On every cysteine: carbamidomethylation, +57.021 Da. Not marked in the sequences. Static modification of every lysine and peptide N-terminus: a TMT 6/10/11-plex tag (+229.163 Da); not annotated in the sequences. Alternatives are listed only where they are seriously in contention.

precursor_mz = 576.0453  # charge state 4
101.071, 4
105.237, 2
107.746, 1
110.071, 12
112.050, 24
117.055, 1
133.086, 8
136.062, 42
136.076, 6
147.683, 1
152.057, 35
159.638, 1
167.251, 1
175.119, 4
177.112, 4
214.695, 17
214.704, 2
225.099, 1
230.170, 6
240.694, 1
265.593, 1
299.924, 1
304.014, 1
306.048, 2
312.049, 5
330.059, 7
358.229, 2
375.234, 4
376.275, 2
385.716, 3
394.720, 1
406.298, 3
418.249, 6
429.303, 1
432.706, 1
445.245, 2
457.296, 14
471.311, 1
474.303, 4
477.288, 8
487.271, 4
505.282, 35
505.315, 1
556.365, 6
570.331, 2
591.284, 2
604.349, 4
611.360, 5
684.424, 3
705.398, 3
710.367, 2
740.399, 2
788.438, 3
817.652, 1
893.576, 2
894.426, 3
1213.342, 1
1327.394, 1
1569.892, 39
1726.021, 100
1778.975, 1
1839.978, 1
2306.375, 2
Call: AGVVQYSHSQM[+15.9949]QEHVSLR
Match probability: 85%
Mods: oxidation on M11 | Chemical formula: C95[13C]4H158N29[15N]O31S | Theoretical neutral mass: 2300.1535 Da | Share of listed intensity explained: 16% | Backbone bonds with an ion: 9 of 17 | Protein's organism: Homo sapiens | Observed mass: 2300.152 Da | Specificity: one end was not made by the enzyme | Residues whose order the peaks leave open: A1-G2, Y6-Q12, S16-L17
Fragment matches: 457.296 [b3]; 110.071 [imm. H]; 230.170 [tag ion]; 556.365 [b4]; 136.076 [imm. Y]; 611.360 [y5]; 101.071 [imm. Q]; 375.234 [y3]; 175.119 [y1]; 474.303 [y4]; 684.424 [b5]; 358.229 [b2]; 740.399 [y6]; 429.303 [a3]

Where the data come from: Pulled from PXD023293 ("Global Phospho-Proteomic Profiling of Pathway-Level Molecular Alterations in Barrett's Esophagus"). The sample was sourced from Homo sapiens. Experimental condition: material: esophageal biopsy; multiplexed: Barrett's esophagus, paired adjacent normal and non-Barrett's control biopsies. The digestion used trypsin. Instrument | Q Exactive HF-X. Where isotope peaks gave a fragment's charge, it was converted to its singly charged m/z.